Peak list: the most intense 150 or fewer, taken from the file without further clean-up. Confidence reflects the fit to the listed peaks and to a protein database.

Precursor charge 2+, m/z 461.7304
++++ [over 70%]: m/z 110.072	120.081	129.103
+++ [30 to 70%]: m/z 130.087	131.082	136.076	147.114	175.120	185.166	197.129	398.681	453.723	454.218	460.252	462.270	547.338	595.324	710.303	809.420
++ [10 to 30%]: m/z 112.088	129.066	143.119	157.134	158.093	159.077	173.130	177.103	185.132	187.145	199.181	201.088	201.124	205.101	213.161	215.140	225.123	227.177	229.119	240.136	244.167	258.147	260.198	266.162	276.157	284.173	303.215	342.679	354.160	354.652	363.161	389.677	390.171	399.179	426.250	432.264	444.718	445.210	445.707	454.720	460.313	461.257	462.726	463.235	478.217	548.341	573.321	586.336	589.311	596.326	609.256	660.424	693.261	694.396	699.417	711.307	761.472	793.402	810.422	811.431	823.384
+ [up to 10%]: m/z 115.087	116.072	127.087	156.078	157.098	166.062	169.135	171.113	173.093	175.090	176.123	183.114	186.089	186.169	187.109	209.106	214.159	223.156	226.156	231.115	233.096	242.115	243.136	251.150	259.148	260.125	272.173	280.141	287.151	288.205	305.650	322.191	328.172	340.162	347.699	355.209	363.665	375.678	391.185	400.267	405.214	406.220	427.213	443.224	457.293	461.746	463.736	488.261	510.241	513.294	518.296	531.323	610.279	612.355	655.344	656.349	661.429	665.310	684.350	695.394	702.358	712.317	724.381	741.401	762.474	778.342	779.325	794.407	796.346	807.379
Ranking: {"VLTMSDEK": "high, 99%"}
Chemical formula: C38H67N9O15S; Calculated mass: 921.4477 Da; Intensity explained: 19%; Backbone bonds with an ion: 7 of 7; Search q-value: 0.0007; Neutral mass: 921.446 Da; Residues whose order the peaks leave open: none
Peak annotations:
- y1-H2O, 129.10
- y1, 147.11
- a2, 185.17
- y6, 710.30
- y1-NH3, 130.09
- y2-H2O, 258.15
- y2, 276.16
- y4, 478.22
- y6 13C, 711.31
- b2, 213.16
- y7, 823.38
- y5, 609.26
- y2-H2O 13C, 259.15
- a2 13C, 186.17
- y3, 391.19
- y6 13C2, 712.32

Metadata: The protease used was trypsin. The fragmentation method was HCD.